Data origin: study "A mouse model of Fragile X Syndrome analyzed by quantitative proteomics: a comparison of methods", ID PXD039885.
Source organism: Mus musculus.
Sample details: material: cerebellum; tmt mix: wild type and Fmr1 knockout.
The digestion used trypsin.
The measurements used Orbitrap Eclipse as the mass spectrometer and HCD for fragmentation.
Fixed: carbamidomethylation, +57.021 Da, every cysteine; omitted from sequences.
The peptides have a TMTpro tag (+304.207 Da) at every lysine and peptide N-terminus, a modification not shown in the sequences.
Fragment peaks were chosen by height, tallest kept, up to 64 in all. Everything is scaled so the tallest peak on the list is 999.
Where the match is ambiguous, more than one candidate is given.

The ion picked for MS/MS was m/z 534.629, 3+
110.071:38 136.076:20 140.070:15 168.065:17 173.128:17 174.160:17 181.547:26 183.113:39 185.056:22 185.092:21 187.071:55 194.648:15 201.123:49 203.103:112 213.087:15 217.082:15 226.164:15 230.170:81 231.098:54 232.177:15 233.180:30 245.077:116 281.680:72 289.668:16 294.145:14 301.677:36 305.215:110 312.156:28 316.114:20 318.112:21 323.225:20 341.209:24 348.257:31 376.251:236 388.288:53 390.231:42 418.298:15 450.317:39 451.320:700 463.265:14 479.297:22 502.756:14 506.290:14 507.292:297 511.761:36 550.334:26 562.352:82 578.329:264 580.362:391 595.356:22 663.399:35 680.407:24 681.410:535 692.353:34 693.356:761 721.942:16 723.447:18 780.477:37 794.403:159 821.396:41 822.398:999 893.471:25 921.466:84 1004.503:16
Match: AMADEVTEK (prob. 0.99)
Chemical formula: C56[13C]14H118N12[15N]4O23S
Share of listed intensity explained: 87%
Backbone bonds with an ion: 8 of 8
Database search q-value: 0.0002
From protein: Caveolin-1 (Cav1, P49817)
Species: Mus musculus
Precursor neutral mass: 1600.865 Da
Fragment matches:
y1+: 451.320
y1++: 226.164
y2+: 580.362
y3+: 681.410
y3++: 341.209
y4+: 780.477
b1+: 376.251
b2+: 507.292
b3+: 578.329
b4+: 693.356
b5+: 822.398
b6+: 921.466
y2-H2O+: 562.352
y2-H2O++: 281.680
y3-H2O+: 663.399
b7-H2O+: 1004.503
a1+: 348.257
a2+: 479.297
a3+: 550.334
a5+: 794.403
a6+: 893.471
int(VT-CO): 173.128
int(VT-H2O): 183.113
int(AD): 187.071
int(VT): 201.123
int(TE-CO): 203.103
int(TE-H2O): 213.087
int(DE-CO): 217.082
int(TE): 231.098
int(DE): 245.077
int(ADE): 316.114
int(MAD): 318.112
whole tag: 305.215